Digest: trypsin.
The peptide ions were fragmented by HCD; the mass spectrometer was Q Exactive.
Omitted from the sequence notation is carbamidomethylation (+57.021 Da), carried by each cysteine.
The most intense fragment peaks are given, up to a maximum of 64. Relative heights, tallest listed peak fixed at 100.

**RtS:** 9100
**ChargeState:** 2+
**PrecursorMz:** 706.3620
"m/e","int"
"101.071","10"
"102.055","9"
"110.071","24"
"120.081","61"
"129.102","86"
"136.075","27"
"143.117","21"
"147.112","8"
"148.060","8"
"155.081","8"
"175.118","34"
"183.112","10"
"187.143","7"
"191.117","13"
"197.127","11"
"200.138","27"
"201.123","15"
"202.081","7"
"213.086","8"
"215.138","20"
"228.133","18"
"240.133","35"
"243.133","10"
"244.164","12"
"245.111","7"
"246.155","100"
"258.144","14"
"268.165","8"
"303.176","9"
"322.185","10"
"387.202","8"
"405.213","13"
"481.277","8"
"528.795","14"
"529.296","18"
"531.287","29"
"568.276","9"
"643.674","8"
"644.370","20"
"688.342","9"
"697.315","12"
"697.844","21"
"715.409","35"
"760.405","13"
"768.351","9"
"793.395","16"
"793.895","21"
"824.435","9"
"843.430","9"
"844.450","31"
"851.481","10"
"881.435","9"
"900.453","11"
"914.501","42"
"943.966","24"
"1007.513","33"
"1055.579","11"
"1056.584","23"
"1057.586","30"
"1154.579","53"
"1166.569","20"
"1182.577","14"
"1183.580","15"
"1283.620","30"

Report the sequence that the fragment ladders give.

From precursor m/z 706.3620 and charge 2+, the neutral mass comes to 1410.709 Da.

y ions, from the C-terminus, starting at water plus a proton (19.018):
y1 175.118: +156.100 = R
y2 246.155: +71.037 = A
y 531.287: +285.132 = a gap, perhaps E + R, or V + W
y 644.370: +113.083 = L/I
y 715.409: +71.039 = A
y 844.450: +129.041 = E
y 1007.513: +163.063 = Y
y 1154.579: +147.066 = F
y 1283.620: +129.041 = E
Difference between MH+ and the last y ion: 128.10 = K

The b ions, taken from the N-terminus, build up from a proton (1.007):
b2 258.144: +257.137 = a gap, perhaps E + K, or R + T
b3 405.213: +147.069 = F
b4 568.276: +163.063 = Y
b5 697.315: +129.039 = E
b6 768.351: +71.036 = A
b7 881.435: +113.084 = L/I
b 1166.569: +285.134 = a gap, perhaps E + R, or V + W
Remaining mass between the last b ion and MH+ - H2O: 227.14 = a gap, perhaps A + R, or L/I + N, or Q + V

Combined: KEFYEAL[gap 285.134]AR. These steps give only the mass of each gap. L is written for L/I.

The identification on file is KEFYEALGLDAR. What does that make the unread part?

285.134 Da is GLD, whose residues add up to 285.132.
The peptide's calculated mass is 1410.714 Da.

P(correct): 0.99
Interpreted peaks:
m/z 246.155: y2
m/z 120.081: immonium F
m/z 1154.579: y10
m/z 715.409: y7
m/z 240.133: b2-H2O
m/z 175.118: y1
m/z 1007.513: y9
m/z 844.450: y8
m/z 1283.620: y11
m/z 531.287: y5
m/z 136.075: immonium Y
m/z 697.844: p-NH3 2+
m/z 644.370: y6
m/z 1166.569: b10
m/z 258.144: b2
m/z 405.213: b3
m/z 697.315: b5
m/z 881.435: b7
m/z 768.351: b6
m/z 568.276: b4
m/z 102.055: immonium E
m/z 387.202: b3-H2O